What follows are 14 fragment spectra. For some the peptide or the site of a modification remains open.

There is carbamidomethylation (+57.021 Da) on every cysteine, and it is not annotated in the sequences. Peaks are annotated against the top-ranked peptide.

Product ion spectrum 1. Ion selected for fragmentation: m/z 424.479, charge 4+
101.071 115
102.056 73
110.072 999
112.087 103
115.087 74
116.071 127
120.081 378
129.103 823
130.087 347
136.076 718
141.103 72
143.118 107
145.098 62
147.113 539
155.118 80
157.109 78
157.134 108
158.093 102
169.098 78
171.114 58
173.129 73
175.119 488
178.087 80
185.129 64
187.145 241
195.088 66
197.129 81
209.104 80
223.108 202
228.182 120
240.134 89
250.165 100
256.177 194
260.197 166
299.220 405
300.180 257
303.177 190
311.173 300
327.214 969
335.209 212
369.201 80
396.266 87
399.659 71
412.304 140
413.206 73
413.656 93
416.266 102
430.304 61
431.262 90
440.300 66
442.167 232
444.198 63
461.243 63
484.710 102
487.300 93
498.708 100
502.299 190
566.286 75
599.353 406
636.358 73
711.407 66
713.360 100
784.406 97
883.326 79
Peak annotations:
* 147.113 = y1
* 260.197 = y2
* 187.145 = y3 2+
* 430.304 = y4
* 784.406 = y7
* 461.243 = y8 2+
* 256.177 = b2
* 327.214 = b3
* 440.300 = b4
* 129.103 = y1-H2O
* 130.087 = y1-NH3
* 120.081 = b2-NH3 2+
* 228.182 = a2
* 299.220 = a3
* 412.304 = a4
* 143.118 = VA-CO internal
* 157.134 = AI-CO internal
* 171.114 = VA internal
* 185.129 = AI internal
* 195.088 = HG internal
* 110.072 = imm. H
* 112.087 = imm. R-NH3
* 136.076 = imm. Y
Candidate peptides:
  RVAIGGGYHGCHGILK (99%)
Bonds covered: 9 of 15

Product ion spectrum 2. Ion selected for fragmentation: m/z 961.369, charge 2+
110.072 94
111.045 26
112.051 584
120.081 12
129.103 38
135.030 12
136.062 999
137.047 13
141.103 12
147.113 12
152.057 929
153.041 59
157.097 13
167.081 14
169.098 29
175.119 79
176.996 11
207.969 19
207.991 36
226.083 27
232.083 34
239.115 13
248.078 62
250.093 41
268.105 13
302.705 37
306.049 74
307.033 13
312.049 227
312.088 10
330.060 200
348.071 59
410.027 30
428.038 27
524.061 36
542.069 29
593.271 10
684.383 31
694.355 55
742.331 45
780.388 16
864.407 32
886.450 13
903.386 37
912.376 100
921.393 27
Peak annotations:
* 175.119 = y1
* 684.383 = y6
* 226.083 = b2
* 742.331 = y13-H3PO4 2+
* 912.376 = p-H3PO4 2+
* 110.072 = imm. H
Candidate peptides:
  (-17.03)-QNDNRS(+79.97)DDDDVVSSHR (85%)
Bonds covered: 3 of 15

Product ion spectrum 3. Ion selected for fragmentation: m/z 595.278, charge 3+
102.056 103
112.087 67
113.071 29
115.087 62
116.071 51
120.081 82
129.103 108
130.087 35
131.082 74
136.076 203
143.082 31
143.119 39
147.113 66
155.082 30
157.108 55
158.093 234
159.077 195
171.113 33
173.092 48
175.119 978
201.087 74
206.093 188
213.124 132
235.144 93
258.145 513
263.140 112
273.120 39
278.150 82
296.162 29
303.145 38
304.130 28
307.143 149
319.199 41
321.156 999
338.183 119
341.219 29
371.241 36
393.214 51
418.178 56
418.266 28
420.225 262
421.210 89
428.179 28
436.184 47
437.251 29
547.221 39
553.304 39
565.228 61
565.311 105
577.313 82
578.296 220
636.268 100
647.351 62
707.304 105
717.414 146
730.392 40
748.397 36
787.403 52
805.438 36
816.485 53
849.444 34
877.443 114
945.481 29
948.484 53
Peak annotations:
* 147.113 = y1
* 307.143 = y2
* 436.184 = y3
* 565.228 = y4
* 636.268 = y5
* 707.304 = y6
* 371.241 = b3
* 647.351 = b5
* 748.397 = b6
* 877.443 = b7
* 948.484 = b8
* 129.103 = y1-H2O
* 130.087 = y1-NH3
* 418.178 = y3-H2O
* 547.221 = y4-H2O
* 730.392 = b6-H2O
* 849.444 = a7
* 102.056 = imm. E
* 112.087 = imm. R-NH3
* 120.081 = imm. F
Candidate peptides:
  LTRFETEAEAAEECK (90%)
Bonds covered: 11 of 14

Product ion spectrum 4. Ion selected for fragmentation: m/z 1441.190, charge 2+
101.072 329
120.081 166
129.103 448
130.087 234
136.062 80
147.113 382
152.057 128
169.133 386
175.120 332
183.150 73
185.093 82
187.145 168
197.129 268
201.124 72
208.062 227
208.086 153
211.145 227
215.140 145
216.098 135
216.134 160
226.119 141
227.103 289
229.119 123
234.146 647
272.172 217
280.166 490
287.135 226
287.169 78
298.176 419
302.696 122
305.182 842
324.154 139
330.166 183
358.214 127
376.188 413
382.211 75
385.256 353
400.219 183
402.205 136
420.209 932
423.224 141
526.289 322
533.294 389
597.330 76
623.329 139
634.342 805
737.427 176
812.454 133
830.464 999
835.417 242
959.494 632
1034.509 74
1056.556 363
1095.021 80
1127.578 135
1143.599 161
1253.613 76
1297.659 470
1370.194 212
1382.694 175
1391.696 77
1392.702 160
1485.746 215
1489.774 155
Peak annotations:
* 175.120 = y1
* 385.256 = y3
* 835.417 = y7
* 1034.509 = y10
* 287.135 = b3
* 400.219 = b4
* 1391.696 = b13
* 737.427 = y7-H3PO4
* 959.494 = y9-H2O
* 1392.702 = y15-H3PO4
* 1489.774 = y16-H3PO4
* 382.211 = b4-H2O
* 101.072 = imm. Q
* 120.081 = imm. F
Candidate peptides:
  ASQLASSPLFYEPSSPANGAAPVSS(+79.97)PLR (80%)
  ASQLASSPLFYEPSSPANGAAPVS(+79.97)SPLR (10%)
Same sequence; the site is what is uncertain.
Probably mixed in: IFDLADQRPAT(+79.97)SPSGTSPEPVTIDASK (2+), giving y1 147.113, y2 234.146, y3 305.182, b3 376.188, y4 420.209, y5 533.294, y6 634.342, y8 830.464, b9 1056.556, y11 1143.599, y15 1485.746

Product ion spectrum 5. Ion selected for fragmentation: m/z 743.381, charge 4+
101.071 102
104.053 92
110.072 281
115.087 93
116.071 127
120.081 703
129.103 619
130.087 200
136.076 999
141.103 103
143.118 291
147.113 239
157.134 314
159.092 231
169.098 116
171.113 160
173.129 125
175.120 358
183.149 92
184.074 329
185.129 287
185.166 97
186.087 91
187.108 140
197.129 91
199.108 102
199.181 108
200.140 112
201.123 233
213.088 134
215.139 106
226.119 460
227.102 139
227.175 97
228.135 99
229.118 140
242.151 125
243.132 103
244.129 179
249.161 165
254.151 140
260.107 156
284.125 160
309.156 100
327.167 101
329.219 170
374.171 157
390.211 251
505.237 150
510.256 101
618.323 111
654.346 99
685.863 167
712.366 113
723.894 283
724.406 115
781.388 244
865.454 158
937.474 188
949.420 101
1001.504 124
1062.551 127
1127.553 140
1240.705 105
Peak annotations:
* 147.113 = y1
* 510.256 = y4
* 949.420 = y7
* 185.129 = b2
* 129.103 = y1-H2O
* 130.087 = y1-NH3
* 157.134 = a2
* 309.156 = TPQ-H2O internal
* 327.167 = TPQ internal
* 101.071 = imm. Q
* 110.072 = imm. H
* 120.081 = imm. F
* 136.076 = imm. Y
Candidate peptides:
  IATPQTVVNYANLLEEHKYFEESFK (60%)

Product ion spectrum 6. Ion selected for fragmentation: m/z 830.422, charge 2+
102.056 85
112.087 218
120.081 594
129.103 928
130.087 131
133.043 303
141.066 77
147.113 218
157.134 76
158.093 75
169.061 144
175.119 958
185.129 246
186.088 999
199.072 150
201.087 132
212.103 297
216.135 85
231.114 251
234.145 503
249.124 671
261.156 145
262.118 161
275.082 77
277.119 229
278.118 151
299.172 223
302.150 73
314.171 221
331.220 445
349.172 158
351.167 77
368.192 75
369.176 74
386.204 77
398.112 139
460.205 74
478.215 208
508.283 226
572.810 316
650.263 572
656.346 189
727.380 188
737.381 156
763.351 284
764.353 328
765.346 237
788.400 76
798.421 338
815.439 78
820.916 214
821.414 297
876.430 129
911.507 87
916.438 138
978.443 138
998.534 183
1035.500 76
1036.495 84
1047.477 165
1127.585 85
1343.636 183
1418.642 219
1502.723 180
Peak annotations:
* 175.119 = y1
* 916.438 = y7
* 1047.477 = y8
* 1418.642 = y11
* 158.093 = y1-NH3
* 821.414 = p-H2O 2+
* 112.087 = imm. R-NH3
Candidate peptides:
  KIEELMQENQELR (90%)
Bonds covered: 4 of 12

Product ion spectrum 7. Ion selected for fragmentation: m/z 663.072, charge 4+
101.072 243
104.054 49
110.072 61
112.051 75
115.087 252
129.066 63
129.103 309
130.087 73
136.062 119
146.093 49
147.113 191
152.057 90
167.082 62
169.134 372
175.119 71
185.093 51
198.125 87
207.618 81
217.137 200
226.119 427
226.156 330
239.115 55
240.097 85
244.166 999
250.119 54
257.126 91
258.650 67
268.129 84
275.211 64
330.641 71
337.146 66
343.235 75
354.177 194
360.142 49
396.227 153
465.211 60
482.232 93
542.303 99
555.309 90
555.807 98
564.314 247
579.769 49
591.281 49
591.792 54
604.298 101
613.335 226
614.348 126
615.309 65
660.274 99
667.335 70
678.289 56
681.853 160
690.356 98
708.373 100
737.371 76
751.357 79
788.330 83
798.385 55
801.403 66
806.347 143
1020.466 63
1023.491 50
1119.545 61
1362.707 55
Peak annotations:
* 147.113 = y1
* 244.166 = y2
* 343.235 = y3
* 1362.707 = y12
* 681.853 = y12 2+
* 226.156 = b2
* 678.289 = b6
* 806.347 = b7
* 129.103 = y1-H2O
* 130.087 = y1-NH3
* 737.371 = y13-NH3 2+
* 801.403 = y14-NH3 2+
* 396.227 = b4-H3PO4
* 660.274 = b6-H2O
* 330.641 = b6-H2O 2+
* 708.373 = b7-H3PO4
* 788.330 = b7-H2O
* 354.177 = QPQ internal
* 101.072 = imm. Q
* 110.072 = imm. H
Candidate peptides:
  KPST(+79.97)PSQPQQQPQQHELSAEVPK (55%)
  KPS(+79.97)TPSQPQQQPQQHELSAEVPK (35%)
Same sequence; the site is what is uncertain.

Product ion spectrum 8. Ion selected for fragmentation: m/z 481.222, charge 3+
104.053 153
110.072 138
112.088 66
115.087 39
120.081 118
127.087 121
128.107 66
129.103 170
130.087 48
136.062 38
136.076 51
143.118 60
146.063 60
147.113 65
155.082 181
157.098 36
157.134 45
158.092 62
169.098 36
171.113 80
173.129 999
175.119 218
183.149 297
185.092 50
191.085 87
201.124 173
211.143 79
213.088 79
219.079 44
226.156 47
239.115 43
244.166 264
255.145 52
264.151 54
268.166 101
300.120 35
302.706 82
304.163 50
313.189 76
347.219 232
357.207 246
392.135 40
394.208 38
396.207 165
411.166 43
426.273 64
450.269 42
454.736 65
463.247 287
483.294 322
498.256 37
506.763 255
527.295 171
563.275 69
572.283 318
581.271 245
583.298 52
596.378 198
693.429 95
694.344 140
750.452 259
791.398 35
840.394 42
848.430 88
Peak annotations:
* 175.119 = y1
* 304.163 = y2
* 201.124 = b2
* 158.092 = y1-NH3
* 357.207 = y6-H3PO4 2+
* 463.247 = y8-H3PO4 2+
* 506.763 = y9-H3PO4 2+
* 572.283 = y10-H3PO4 2+
* 173.129 = a2
* 300.120 = SPD internal
* 104.053 = imm. M
* 112.088 = imm. R-NH3
Candidate peptides:
  SLMSPDIARS(+79.97)ER (95%)
Bonds covered: 3 of 11

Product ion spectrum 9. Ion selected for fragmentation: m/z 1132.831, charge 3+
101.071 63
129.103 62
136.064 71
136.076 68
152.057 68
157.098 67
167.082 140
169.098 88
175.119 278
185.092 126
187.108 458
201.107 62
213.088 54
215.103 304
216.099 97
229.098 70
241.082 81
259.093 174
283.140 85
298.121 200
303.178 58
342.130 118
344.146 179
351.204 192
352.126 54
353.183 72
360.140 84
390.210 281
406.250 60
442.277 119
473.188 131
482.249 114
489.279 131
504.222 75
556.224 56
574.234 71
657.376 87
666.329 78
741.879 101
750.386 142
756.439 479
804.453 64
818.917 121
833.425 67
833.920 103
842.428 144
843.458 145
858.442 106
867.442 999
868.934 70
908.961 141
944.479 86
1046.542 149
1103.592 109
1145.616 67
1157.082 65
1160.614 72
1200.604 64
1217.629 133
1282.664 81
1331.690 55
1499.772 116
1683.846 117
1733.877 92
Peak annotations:
* 175.119 = y1
* 442.277 = y4
* 657.376 = y6
* 1046.542 = y9
* 1145.616 = y10
* 1282.664 = y11
* 818.917 = y14 2+
* 1733.877 = y15
* 867.442 = y15 2+
* 215.103 = b2
* 344.146 = b3
* 473.188 = b4
* 574.234 = b5
* 858.442 = y15-H2O 2+
* 908.961 = y16-H3PO4 2+
* 944.479 = y17-H3PO4 2+
* 556.224 = b5-H2O
* 187.108 = a2
* 216.099 = SQ internal
* 241.082 = EE-H2O internal
* 259.093 = EE internal
* 283.140 = QGP internal
* 342.130 = EET-H2O internal
* 360.140 = EET internal
* 101.071 = imm. Q
Candidate peptides:
  DVEETSQVNS(+79.97)LEAT(+79.97)PPQEHVNQFSQGPLR (60%)
  DVEETS(+79.97)QVNSLEAT(+79.97)PPQEHVNQFSQGPLR (35%)
Same sequence; the site is what is uncertain.

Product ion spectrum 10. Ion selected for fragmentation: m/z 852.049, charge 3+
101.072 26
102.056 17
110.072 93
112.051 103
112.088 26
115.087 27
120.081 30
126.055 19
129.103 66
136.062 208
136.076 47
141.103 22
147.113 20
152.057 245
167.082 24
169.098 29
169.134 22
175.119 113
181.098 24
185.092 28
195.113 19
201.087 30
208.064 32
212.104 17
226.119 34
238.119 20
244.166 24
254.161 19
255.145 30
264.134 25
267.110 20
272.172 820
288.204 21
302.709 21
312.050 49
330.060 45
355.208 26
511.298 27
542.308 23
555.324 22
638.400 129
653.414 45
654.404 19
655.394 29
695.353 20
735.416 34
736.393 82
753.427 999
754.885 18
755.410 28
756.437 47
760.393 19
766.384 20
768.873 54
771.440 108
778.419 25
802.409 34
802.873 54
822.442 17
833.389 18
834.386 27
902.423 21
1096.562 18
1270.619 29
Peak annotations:
* 175.119 = y1
* 288.204 = y2
* 542.308 = b5
* 655.394 = b6
* 756.437 = b7
* 1096.562 = b10
* 1270.619 = b12
* 768.873 = b14 2+
* 555.324 = y5-H3PO4
* 695.353 = b13-H2O 2+
* 902.423 = b17-H3PO4 2+
* 101.072 = imm. Q
* 102.056 = imm. E
* 110.072 = imm. H
* 112.088 = imm. R-NH3
Candidate peptides:
  RSANLITPQDSSHEPTS(+79.97)PTS(+79.97)LR (40%)
  RSANLITPQDSSHEPTS(+79.97)PT(+79.97)SLR (15%)
  RSANLITPQDSSHEPT(+79.97)SPTS(+79.97)LR (10%)
  RSANLITPQDSSHEPT(+79.97)S(+79.97)PTSLR (10%)
Same sequence; the site is what is uncertain.

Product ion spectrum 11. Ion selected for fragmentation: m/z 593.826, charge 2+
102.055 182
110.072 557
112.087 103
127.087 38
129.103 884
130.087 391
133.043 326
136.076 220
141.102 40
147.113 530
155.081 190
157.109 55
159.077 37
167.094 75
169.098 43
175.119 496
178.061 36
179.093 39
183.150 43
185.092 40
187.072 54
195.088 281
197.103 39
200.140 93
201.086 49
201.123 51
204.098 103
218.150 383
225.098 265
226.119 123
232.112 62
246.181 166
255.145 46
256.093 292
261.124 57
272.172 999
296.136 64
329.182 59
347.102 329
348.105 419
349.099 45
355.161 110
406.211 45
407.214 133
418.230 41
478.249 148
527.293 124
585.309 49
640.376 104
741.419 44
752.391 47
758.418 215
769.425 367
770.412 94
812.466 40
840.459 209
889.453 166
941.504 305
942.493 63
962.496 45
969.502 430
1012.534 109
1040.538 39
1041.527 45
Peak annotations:
* 147.113 = y1
* 218.150 = y2
* 418.230 = y4
* 527.293 = b4
* 640.376 = b5
* 769.425 = b6
* 840.459 = b7
* 969.502 = b8
* 1040.538 = b9
* 129.103 = y1-H2O
* 130.087 = y1-NH3
* 200.140 = y2-H2O
* 201.123 = y2-NH3
* 329.182 = y3-H2O
* 1012.534 = y9-H2O
* 752.391 = b6-NH3
* 812.466 = a7
* 941.504 = a8
* 585.309 = p-NH3 2+
* 102.055 = imm. E
* 112.087 = imm. R-NH3
Candidate peptides:
  RIQELEAEAK (99%)
Bonds covered: 6 of 9

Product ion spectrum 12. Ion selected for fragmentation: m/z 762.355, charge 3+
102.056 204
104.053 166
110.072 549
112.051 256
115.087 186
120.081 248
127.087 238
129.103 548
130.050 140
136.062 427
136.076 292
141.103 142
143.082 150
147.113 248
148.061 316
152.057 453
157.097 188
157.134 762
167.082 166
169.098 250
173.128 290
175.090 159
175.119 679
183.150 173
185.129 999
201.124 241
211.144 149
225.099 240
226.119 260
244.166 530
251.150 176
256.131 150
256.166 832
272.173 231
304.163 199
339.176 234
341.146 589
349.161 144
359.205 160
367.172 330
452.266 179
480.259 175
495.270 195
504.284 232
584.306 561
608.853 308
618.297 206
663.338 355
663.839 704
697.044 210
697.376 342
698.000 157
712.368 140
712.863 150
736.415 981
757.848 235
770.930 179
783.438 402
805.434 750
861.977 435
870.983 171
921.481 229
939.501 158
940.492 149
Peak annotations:
* 175.119 = y1
* 272.173 = y2
* 608.853 = y10 2+
* 736.415 = y13 2+
* 143.082 = b2
* 367.172 = b4
* 480.259 = b5
* 495.270 = y8-NH3 2+
* 770.930 = y14-H3PO4 2+
* 349.161 = b4-H2O
* 115.087 = a2
* 452.266 = a5
* 256.131 = PSA internal
* 110.072 = imm. H
Candidate peptides:
  AASHLS(+79.97)S(+79.97)PSAPLPQRPQQPR (65%)
  AAS(+79.97)HLSS(+79.97)PSAPLPQRPQQPR (20%)
Same sequence; the site is what is uncertain.

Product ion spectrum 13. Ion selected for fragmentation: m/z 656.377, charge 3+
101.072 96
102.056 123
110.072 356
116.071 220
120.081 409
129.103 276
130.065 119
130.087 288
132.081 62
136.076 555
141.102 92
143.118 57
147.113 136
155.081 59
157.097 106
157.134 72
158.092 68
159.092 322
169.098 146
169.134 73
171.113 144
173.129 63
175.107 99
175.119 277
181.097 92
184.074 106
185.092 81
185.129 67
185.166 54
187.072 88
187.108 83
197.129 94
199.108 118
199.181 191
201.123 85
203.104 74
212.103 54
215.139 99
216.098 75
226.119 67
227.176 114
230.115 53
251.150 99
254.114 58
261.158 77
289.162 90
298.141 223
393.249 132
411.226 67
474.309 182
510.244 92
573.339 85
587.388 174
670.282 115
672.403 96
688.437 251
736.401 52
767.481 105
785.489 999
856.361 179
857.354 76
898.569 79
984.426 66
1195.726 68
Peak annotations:
* 175.119 = y1
* 474.309 = y4
* 587.388 = y5
* 688.437 = y6
* 785.489 = y7
* 393.249 = y7 2+
* 898.569 = y8
* 227.176 = b2
* 158.092 = y1-NH3
* 767.481 = y7-H2O
* 199.181 = a2
* 298.141 = PAE internal
* 411.226 = PAEL internal
* 101.072 = imm. Q
* 102.056 = imm. E
Candidate peptides:
  IINTQTTPAELPTISVLR (90%)
Bonds covered: 7 of 17

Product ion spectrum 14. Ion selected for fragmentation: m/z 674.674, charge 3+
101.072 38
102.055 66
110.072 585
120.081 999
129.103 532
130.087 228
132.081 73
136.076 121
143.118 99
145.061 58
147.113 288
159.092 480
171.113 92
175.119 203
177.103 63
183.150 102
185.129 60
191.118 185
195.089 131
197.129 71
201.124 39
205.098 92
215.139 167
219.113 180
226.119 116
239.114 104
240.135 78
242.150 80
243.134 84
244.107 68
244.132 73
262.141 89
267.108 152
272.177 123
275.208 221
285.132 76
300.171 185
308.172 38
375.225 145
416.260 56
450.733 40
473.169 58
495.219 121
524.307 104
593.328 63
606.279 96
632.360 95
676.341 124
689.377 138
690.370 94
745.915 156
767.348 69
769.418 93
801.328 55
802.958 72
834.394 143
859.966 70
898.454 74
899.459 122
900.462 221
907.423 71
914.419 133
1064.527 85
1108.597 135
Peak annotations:
* 147.113 = y1
* 275.208 = y2
* 632.360 = y5
* 769.418 = y6
* 898.454 = y7
* 1108.597 = y9
* 205.098 = b2
* 801.328 = b7
* 914.419 = b8
* 129.103 = y1-H2O
* 130.087 = y1-NH3
* 308.172 = y5-NH3 2+
* 900.462 = y15-H2O 2+
* 177.103 = a2
* 143.118 = GL-CO internal
* 171.113 = GL internal
* 195.089 = HG internal
* 215.139 = IE-CO internal
* 239.114 = TH internal
* 243.134 = IE internal
* 244.107 = GW internal
* 267.108 = EH internal
* 495.219 = HEID internal
* 102.055 = imm. E
* 110.072 = imm. H
* 120.081 = imm. F
* 159.092 = imm. W
Candidate peptides:
  FGWDTHGLPIEHEIDKK (99%)
Bonds covered: 8 of 16

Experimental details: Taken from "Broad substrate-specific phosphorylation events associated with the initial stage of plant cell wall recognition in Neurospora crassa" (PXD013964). The sample originates from Neurospora crassa. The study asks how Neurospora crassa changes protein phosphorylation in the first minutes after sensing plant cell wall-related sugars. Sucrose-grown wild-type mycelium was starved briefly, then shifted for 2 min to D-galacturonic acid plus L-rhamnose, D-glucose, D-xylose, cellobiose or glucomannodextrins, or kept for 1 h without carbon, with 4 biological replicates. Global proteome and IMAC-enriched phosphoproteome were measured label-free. Peptides were produced with trypsin as the protease. Data acquired on Q Exactive.